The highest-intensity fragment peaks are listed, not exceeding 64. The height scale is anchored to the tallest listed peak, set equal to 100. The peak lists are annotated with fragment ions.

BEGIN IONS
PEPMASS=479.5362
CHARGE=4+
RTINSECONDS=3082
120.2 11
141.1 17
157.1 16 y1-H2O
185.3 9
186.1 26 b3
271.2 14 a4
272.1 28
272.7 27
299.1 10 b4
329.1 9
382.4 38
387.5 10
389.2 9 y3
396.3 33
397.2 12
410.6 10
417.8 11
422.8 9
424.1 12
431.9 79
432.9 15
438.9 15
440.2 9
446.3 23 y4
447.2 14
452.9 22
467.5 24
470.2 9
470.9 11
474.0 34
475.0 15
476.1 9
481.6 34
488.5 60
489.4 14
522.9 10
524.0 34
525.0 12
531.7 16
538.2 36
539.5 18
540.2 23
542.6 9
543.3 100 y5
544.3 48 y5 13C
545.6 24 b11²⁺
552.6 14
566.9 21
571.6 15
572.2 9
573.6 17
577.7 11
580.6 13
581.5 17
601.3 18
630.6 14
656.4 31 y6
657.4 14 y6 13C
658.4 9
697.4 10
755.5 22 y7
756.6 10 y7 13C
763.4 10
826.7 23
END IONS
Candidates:
1) GGALVTRPLSHAVLPGITR - secure, 99%
PTMs: none
Formula: C85H147N27O23
Matched intensity: 27%
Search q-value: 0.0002

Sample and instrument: The sample material stems from Methylorubrum extorquens PA1. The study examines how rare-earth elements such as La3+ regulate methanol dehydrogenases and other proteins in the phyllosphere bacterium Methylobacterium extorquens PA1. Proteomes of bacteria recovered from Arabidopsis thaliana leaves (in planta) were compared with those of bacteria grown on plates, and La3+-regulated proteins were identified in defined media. Peptides were generated by digestion with trypsin. Instrument: Orbitrap Fusion, HCD. Fragments were measured at unit resolution, so match them within 0.5 m/z.